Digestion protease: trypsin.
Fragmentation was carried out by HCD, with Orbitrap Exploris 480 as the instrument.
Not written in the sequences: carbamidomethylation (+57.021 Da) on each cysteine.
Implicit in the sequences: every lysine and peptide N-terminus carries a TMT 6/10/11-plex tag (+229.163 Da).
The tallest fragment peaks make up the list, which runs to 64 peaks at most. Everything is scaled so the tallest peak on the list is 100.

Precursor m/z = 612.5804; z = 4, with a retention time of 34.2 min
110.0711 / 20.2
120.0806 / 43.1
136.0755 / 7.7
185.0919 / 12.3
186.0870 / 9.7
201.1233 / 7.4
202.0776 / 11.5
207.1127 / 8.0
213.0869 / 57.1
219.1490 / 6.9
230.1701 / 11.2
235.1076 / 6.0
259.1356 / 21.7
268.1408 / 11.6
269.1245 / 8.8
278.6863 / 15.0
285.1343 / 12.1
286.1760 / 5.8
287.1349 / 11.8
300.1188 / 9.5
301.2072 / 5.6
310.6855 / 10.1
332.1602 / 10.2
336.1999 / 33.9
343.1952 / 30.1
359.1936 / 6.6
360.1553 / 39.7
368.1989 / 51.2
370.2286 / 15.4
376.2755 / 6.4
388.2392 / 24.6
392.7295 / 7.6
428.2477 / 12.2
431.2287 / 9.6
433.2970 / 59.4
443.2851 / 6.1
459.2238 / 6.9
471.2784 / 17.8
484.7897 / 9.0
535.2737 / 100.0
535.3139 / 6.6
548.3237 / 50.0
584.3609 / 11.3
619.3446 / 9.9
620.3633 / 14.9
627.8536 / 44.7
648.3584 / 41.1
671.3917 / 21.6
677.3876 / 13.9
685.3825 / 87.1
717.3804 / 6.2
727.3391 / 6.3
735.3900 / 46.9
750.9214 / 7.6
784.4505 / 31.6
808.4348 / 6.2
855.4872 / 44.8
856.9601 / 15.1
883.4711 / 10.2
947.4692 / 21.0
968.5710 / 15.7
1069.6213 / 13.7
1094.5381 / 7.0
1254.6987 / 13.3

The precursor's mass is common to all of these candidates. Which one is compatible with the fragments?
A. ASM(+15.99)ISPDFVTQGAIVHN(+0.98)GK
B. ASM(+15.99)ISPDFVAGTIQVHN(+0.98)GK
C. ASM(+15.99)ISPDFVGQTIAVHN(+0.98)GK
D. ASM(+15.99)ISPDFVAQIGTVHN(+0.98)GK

C; ASM(+15.99)ISPDFVGQTIAVHN(+0.98)GK.

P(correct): 99%
Fragment assignments:
535.2737 b3
685.3825 y4
433.2970 y2
213.0869 internal-PD
548.3237 y3
735.3900 b5
855.4872 y6
627.8536 y10++
120.0806 immonium F
648.3584 b4
360.1553 internal-PDF
784.4505 y5
343.1952 y4++
388.2392 b2
671.3917 b5-CH4SO
947.4692 b7
110.0711 immonium H
471.2784 b3-CH4SO
968.5710 y7
370.2286 b2-H2O
856.9601 y14++
620.3633 a4
677.3876 y11++
1069.6213 y8
1254.6987 y10
185.0919 internal-SP
428.2477 y6++
287.1349 internal-GQT
584.3609 b4-CH4SO
230.1701 intact tag
883.4711 b7-CH4SO
619.3446 y10-NH3++
186.0870 internal-GQ
300.1188 internal-SPD
484.7897 y7++
269.1245 internal-GQT-H2O
750.9214 y12++
392.7295 y5++
201.1233 internal-IS
1094.5381 b8
459.2238 internal-PDFV
535.3139 y8++
376.2755 y1
808.4348 y13++
717.3804 b5-H2O
286.1760 internal-TIA
301.2072 b1